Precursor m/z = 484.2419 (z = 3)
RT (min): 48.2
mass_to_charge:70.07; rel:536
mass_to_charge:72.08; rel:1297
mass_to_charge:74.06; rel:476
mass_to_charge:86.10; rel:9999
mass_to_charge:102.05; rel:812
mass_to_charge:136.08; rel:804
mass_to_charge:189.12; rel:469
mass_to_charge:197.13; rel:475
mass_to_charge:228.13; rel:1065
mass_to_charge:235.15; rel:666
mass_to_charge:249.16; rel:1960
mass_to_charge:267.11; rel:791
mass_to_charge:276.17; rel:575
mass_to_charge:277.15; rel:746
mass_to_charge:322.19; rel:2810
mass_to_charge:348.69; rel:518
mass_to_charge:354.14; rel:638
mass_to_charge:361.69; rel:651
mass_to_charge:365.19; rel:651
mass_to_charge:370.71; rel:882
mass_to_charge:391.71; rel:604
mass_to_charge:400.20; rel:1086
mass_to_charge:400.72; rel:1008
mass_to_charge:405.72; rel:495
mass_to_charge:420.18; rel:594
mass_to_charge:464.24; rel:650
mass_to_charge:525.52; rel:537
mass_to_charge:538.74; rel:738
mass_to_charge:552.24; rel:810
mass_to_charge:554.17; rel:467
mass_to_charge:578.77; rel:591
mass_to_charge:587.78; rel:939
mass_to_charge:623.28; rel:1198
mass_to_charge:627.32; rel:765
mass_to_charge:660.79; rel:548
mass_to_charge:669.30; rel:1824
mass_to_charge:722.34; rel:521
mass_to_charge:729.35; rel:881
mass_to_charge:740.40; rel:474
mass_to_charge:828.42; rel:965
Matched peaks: y2 at 322.19; y4 at 552.24; y5 at 623.28; y6 at 722.34; y10^2 at 587.78; y11^2 at 669.30; b2 at 277.15; b6 at 729.35; b7 at 828.42; y10-H2O^2 at 578.77; y11-NH3^2 at 660.79; b7-H2O^2 at 405.72; a2 at 249.16; internal-HES at 354.14; internal-YVH at 400.20; V immonium at 72.08; L/I immonium at 86.10; Y immonium at 136.08
Suggested sequence: IYVHESVADDFR 99%
Formula: C65H95N17O21
Calculated monoisotopic mass: 1449.6888 Da
Species: Haloferax mediterranei
Measured neutral mass: 1449.704 Da
Order not shown by the fragments: V3-S6, F11-R12

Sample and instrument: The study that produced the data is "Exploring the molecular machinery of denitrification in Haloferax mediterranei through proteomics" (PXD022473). This sample is of Haloferax mediterranei ATCC 33500 origin. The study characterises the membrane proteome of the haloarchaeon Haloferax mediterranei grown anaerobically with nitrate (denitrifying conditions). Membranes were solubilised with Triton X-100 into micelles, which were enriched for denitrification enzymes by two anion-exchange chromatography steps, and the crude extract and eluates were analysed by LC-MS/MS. Sample conditions: strain: R-4 (ATCC 33500); material: membrane fraction (detergent micelles); genotype: wild type; treatment: anaerobic with 50 mM nitrate (denitrifying); time: 6 days anaerobic incubation; medium: 20% salt water with 0.5% yeast extract; extract: Triton X-100 solubilised membrane proteins; method: reversed-phase peptide LC, positive ESI QTOF, Auto MS/MS. Digestion was done with trypsin. Fragmentation type: CID.